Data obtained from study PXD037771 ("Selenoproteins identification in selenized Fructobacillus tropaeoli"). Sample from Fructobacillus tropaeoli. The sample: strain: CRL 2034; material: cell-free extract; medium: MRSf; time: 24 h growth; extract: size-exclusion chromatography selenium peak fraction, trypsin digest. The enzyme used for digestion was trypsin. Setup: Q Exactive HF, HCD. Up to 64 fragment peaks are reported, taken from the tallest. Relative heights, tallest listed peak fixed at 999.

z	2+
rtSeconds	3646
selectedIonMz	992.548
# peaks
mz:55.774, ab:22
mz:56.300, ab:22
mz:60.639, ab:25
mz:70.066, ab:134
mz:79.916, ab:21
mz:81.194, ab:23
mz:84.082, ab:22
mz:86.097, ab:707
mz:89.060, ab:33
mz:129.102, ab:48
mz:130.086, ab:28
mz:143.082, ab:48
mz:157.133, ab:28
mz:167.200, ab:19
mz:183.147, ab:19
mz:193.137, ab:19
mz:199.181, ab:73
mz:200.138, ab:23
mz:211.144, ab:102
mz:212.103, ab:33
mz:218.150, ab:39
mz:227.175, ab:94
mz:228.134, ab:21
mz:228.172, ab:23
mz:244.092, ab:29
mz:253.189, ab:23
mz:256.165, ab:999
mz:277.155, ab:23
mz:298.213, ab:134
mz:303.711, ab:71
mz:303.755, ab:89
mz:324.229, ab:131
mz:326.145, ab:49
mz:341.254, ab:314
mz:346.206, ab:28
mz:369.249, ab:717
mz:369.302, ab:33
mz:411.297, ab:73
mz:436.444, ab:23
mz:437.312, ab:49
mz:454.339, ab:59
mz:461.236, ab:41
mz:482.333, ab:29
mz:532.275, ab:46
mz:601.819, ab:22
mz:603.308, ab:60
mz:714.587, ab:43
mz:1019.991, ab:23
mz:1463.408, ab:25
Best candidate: AAIILPNNSNIFLAADQAK
How sure: secure, 99%
PTMs: none | Chemical formula: C89H146N24O27 | Theoretical neutral mass: 1983.0789 Da | Matched intensity: 88% | Backbone bonds with an ion: 9 of 18 | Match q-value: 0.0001 | Observed mass: 1983.081 Da | Order taken from the database: P6-L13, A18-K19
Peaks accounted for: 256.165 = b3 | 369.249 = b4 | 86.097 = imm L/I | 341.254 = a4 | 70.066 = imm P | 298.213 = int AII | 324.229 = int ILP | 211.144 = int LP | 227.175 = int II | 199.181 = int II-CO | 411.297 = int AIIL | 603.308 = y6 | 454.339 = a5 | 437.312 = int IILP | 326.145 = int PNN | 129.102 = y1-H2O | 143.082 = b2 | 532.275 = y5 | 461.236 = y4 | 218.150 = y2 | 212.103 = int PN | 482.333 = b5 | 244.092 = int DQ | 346.206 = y3 | 130.086 = y1-NH3 | 228.172 = a3 | 200.138 = y2-H2O | 84.082 = imm K-NH3 | 228.134 = int NI | 183.147 = int LP-CO